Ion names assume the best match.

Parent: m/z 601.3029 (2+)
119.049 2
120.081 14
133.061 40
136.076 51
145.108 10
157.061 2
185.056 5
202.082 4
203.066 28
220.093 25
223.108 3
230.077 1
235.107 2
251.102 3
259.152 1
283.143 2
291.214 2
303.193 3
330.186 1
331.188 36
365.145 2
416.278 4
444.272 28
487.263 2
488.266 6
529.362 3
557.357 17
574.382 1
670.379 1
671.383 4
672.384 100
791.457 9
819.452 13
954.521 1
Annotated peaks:
ion	m/z
y1	133.061
y2	220.093
b1	331.188
b2	444.272
b3	557.357
b4	672.384
b5	819.452
y2-H2O	202.082
y2-NH3	203.066
y3-H2O	365.145
a1	303.193
a2	416.278
a3	529.362
a5	791.457
int YS-CO	223.108
int YS	251.102
imm(F)	120.081
imm(Y)	136.076
tag ion	145.108
Call: [+144.1021]-WILDFYSN
Reliability: almost certain, 99%
Molecular formula: C56[13C]3H80N11[15N]O15 | Calculated monoisotopic mass: 1200.5937 Da | Error: -2.0 ppm | Cleavages seen: 7 of 7 | Source protein: Lysosomal Pro-X carboxypeptidase (Prcp, Q7TMR0) | Location: 482-489 | Order not shown by the fragments: none

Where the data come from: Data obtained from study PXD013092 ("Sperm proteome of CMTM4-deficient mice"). Sample organism: Mus musculus. Experimental condition: material: sperm; itraq mix: Cmtm4 knockout and wild type. The digest was prepared with trypsin. Instrument = Q Exactive.